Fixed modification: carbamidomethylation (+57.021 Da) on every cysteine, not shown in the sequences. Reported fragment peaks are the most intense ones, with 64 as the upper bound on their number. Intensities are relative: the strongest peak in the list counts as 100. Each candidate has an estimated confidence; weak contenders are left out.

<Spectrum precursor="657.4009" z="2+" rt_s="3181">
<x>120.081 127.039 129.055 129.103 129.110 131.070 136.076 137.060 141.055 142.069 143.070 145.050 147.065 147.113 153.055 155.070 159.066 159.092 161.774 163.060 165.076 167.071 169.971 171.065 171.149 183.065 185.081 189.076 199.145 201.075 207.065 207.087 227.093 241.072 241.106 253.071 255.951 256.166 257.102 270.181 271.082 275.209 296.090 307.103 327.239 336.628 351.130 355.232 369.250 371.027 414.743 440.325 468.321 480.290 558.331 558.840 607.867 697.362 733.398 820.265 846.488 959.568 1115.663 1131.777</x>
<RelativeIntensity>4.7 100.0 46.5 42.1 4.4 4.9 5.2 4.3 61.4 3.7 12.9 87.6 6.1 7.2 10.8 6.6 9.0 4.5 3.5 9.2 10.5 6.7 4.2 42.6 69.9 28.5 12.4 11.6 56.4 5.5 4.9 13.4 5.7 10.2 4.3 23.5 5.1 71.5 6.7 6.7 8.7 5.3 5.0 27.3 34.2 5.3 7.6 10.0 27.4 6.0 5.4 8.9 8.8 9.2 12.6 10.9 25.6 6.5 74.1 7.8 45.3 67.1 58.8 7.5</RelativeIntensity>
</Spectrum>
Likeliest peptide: VVGVLLGSWQKK
Match confidence: 99%
PTMs: none
Chemical formula: C62H104N16O15
Precursor error: +0.4 ppm
Protein match: 26S proteasome non-ATPase regulatory subunit 7 (PSMD7, P51665)
Organism: Homo sapiens
Stretches of unproven order: G7-Q10
Assigned peaks:
- 147.113: y1+
- 275.209: y2+
- 733.398: y6+
- 846.488: y7+
- 959.568: y8+
- 480.290: y8++
- 1115.663: y10+
- 558.331: y10++
- 607.867: y11++
- 199.145: b2+
- 256.166: b3+
- 355.232: b4+
- 468.321: b5+
- 129.103: y1-H2O+
- 414.743: y7-H2O++
- 171.149: a2+
- 327.239: a4+
- 440.325: a5+
- 270.181: GVL internal
- 369.250: VGVL internal
- 159.092: Imm-W

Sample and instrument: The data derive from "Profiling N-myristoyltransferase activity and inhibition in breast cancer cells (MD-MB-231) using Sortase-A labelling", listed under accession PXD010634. Source species: Homo sapiens. Sample details: strain: MDA-MB-231; material: cell lysate; treatment: IMP-1088 (NMT inhibitor); dose: 100 nM; time: 24 h; medium: low-glucose DMEM with 10% FBS; extract: no SrtA control, biotin peptide enrichment. The enzyme used for digestion was trypsin. The measurements used Q Exactive as the mass spectrometer and HCD for fragmentation.